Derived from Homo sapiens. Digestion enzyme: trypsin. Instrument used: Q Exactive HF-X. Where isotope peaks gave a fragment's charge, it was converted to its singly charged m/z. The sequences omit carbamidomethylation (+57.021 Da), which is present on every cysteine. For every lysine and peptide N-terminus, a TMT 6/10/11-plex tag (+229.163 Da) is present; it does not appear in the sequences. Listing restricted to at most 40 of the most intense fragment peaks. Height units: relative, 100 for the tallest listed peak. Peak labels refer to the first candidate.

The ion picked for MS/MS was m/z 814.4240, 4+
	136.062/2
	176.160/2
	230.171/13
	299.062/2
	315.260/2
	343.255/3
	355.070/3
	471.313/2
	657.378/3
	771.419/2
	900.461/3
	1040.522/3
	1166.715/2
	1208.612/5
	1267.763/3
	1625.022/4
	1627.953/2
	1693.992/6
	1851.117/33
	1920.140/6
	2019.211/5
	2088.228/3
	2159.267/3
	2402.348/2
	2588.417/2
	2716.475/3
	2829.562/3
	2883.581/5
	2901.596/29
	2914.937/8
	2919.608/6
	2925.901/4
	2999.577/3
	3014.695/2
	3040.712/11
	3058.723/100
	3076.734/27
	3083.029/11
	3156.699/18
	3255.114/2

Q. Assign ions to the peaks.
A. y7 (1166.715), y8 (1267.763), y9 (1625.022), y11 (1851.117), b1 (343.255), b3 (471.313), b5 (657.378), b7 (771.419), b8 (900.461), y12-H3PO4 (1920.140), y13-H3PO4 (2019.211), b10-H3PO4 (1040.522), a1 (315.260), whole tag (230.171)

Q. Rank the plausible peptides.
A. LGAGEGGEAS[Phospho]VS[Phospho]PEKTSTTSKGK
Probability correct: 99%

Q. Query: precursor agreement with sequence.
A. By calculation the m/z is 814.4237, which means an error of +0.4 ppm.

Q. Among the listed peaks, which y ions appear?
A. y7, y8, y9 and y11.

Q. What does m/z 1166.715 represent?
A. The identity of the m/z 1166.715 peak is y7: the last 7 residues (STTSKGK), charge 1+.